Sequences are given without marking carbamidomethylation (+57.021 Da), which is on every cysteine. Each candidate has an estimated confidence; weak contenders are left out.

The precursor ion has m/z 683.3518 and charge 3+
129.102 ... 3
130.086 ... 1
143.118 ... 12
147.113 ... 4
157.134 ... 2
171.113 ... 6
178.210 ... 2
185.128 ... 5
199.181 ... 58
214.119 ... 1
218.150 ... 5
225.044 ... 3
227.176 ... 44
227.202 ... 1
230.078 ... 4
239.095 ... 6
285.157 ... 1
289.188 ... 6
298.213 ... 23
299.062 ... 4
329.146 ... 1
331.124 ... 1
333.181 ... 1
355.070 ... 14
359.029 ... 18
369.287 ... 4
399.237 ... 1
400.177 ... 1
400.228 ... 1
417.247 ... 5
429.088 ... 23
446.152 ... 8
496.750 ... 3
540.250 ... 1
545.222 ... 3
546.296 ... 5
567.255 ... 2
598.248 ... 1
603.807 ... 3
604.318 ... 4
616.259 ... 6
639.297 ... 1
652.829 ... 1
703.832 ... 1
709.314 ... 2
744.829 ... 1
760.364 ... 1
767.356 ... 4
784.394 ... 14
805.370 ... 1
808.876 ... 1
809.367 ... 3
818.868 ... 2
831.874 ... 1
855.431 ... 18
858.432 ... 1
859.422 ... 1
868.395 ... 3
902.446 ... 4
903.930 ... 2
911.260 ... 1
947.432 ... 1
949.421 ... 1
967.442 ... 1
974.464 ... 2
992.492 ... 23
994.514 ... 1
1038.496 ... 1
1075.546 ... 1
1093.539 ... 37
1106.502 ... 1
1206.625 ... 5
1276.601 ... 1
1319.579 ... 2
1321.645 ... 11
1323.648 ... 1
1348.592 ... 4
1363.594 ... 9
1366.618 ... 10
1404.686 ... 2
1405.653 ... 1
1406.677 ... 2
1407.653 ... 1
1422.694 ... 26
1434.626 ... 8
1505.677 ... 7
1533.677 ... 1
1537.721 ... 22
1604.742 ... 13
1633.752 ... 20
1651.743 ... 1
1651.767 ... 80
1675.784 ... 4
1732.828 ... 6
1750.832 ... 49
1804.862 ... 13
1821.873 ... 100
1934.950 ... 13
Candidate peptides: {"LLAVNDTDITHATHEQAAK": "99%"}
Elemental formula: C87H142N26O31 | Monoisotopic mass: 2047.0334 Da | Error: +0.1 ppm | Share of listed intensity explained: 77% | Bond coverage: 17 of 18 | Protein: Disks large 1 tumor suppressor protein isoform X1 (LOC113497791, A0A7E5VYW9) | Position in protein: 465-483 | Species: Trichoplusia ni | Order not shown by the fragments: T13-H14
Ion assignments: 129.102 [y1-H2O], 130.086 [y1-NH3], 143.118 [int(AV-CO)], 147.113 [y1], 157.134 [int(LA-CO)], 171.113 [int(AV)], 185.128 [int(LA)], 199.181 [a2], 214.119 [int(VN)], 218.150 [y2], 227.176 [b2], 230.078 [int(ND)], 285.157 [int(AVN)], 289.188 [y3], 298.213 [b3], 329.146 [int(VND)], 331.124 [int(NDT)], 399.237 [y4-H2O], 417.247 [y4], 446.152 [int(NDTD)], 496.750 [y9 2+], 546.296 [y5], 603.807 [y11 2+], 760.364 [y14-H2O 2+], 784.394 [y7], 855.431 [y8], 902.446 [y17-H2O 2+], 992.492 [y9], 1093.539 [y10], 1206.625 [y11], 1321.645 [y12], 1404.686 [y13-H2O], 1405.653 [y13-NH3], 1422.694 [y13], 1537.721 [y14], 1633.752 [y15-H2O], 1651.767 [y15], 1732.828 [y16-H2O], 1750.832 [y16], 1804.862 [y17-NH3], 1821.873 [y17], 1934.950 [y18]

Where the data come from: The study's record names Spodoptera frugiperda and Trichoplusia ni. Experimental condition: strain: High Five; material: cells; extract: tryptic peptides, high pH reversed-phase prefractionated; method: MaxQuant Andromeda peak list, HCD FTMS. The digest was prepared with trypsin. Peaks come from MaxQuant's processed lists, in which most multiply charged fragments are given as 1+.